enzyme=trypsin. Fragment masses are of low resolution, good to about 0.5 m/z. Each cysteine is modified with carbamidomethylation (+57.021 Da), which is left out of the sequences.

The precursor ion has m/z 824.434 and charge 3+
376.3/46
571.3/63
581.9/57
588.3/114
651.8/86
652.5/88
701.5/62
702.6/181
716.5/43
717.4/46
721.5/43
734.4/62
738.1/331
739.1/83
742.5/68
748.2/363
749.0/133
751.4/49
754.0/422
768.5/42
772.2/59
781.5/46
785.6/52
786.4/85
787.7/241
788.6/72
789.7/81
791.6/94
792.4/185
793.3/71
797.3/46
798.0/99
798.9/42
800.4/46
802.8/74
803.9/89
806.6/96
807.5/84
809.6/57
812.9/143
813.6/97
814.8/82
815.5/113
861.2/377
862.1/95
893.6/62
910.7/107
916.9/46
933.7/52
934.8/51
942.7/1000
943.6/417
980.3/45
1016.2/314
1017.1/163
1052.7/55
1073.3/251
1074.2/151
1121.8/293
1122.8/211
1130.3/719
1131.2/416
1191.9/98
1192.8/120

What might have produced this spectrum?
VINNFYM[Oxidation]VATPEVYITKPVEK (prob. 99%)

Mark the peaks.
701.5 -> y6; 651.8 -> y11++; 702.6 -> y12++; 738.1 -> y13++; 787.7 -> y14++; 861.2 -> y15++; 942.7 -> y16++; 1016.2 -> y17++; 1073.3 -> y18++; 1130.3 -> y19++; 754.0 -> y19+++; 791.6 -> y20+++; 588.3 -> b5; 751.4 -> b6; 748.2 -> b13++; 571.3 -> b5-NH3; 734.4 -> b6-NH3

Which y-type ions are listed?
y6, y11, y12, y13, y14, y15, y16, y17, y18, y19 and y20.

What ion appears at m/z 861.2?
m/z 861.2, ion y15++, the last 15 residues (MVATPEVYITKPVEK), charge 2+.

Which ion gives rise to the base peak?
Peak at m/z 942.7, assigned y16++: the last 16 residues (YMVATPEVYITKPVEK), charge 2+.

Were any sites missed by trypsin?
None were missed.